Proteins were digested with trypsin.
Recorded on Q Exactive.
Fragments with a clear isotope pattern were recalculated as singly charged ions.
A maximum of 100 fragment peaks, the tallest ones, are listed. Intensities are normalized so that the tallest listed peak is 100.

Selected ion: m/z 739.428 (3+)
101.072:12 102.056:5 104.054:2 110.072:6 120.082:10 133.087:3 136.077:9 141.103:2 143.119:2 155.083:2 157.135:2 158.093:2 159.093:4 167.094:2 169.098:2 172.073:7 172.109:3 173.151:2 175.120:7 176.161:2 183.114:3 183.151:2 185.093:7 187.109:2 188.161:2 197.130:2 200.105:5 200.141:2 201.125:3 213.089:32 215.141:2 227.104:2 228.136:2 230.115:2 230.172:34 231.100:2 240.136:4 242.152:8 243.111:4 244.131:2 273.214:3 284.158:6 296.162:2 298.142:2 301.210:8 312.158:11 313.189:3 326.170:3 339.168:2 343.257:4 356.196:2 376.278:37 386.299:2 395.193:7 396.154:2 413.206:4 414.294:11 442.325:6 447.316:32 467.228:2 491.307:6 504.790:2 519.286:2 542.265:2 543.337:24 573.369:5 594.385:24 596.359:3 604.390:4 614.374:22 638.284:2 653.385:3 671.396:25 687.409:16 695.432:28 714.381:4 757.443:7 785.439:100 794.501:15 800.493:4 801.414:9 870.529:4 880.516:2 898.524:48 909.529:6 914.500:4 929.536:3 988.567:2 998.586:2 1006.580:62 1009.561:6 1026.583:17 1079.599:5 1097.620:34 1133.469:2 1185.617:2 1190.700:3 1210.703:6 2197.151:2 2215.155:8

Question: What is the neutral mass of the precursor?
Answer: 2215.262 Da, which is the difference m/z − 1.00728 multiplied by 3.

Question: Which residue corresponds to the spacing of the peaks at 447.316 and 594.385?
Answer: The peaks are 147.069 apart, matching phenylalanine (F) with residue mass 147.068.

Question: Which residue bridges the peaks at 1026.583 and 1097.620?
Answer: With a residue mass of 71.037, alanine (A) matches the gap of 71.037.

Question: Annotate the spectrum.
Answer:
y1	376.278
y2	447.316
y3	594.385
y4	695.432
y5	794.501
y6	909.529
y7	1006.580
y9	1190.700
b1	301.210
b2	414.294
b3	543.337
b4	614.374
b5	671.396
b6	785.439
b7	898.524
b8	1026.583
b9	1097.620
b10	1210.703
y7-H2O	988.567
b4-H2O	596.359
b5-H2O	653.385
b7-H2O	880.516
b8-NH3	1009.561
a1	273.214
a2	386.299
a6	757.443
a7	870.529
a8	998.586
int(GN)	172.073
int(QA-CO)	172.109
int(VT-H2O)	183.114
int(PD-CO)	185.093
int(QA)	200.105
int(NL-CO)	200.141
int(VT)	201.125
int(PD)	213.089
int(NL)	228.136
int(LQ)	242.152
int(AGN)	243.111
int(PDV)	312.158
int(LQA)	313.189
int(NLQ)	356.196
int(PDVT)	413.206
imm. Q	101.072
imm. E	102.056
imm. F	120.082
tag ion	230.172

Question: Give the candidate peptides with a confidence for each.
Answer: [TMT6plex]-AIEAGNLQALPDVTFAK[TMT6plex] [99%]

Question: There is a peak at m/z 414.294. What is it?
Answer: You are looking at b2 at m/z 414.294, which corresponds to the first 2 residues (AI), charge 1+.

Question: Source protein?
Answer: DUF4115 domain-containing protein (H16_A2365, Q0K961), residues 64 to 80.